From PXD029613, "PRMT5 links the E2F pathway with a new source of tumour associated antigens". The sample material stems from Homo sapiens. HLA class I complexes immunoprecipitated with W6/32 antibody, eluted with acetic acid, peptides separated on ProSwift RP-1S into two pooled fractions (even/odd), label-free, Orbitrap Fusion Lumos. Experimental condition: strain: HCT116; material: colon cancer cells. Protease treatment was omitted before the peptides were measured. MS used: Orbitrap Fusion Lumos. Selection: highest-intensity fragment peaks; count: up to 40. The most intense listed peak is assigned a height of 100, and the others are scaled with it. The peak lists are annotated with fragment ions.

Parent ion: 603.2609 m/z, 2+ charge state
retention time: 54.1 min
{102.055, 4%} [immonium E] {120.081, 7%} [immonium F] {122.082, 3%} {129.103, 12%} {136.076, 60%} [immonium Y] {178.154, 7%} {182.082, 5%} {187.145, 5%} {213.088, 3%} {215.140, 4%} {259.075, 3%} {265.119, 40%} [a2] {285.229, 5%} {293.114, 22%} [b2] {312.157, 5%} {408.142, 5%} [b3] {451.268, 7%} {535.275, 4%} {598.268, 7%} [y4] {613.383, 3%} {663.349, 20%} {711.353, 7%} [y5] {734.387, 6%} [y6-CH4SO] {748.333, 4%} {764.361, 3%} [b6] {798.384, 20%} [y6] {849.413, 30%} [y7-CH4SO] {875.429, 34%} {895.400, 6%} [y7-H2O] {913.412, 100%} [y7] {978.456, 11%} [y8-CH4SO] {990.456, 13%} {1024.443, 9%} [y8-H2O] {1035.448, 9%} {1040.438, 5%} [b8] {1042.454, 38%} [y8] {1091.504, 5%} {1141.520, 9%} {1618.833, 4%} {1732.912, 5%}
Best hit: YEDSLREM(+15.99)F
Probability: 0.99
PTMs: oxidation on M8
Chemical formula: C52H76N12O19S
Cleavages seen: 7 of 8
Precursor neutral mass: 1204.507 Da
Order not fixed by the main ion series: E7-M8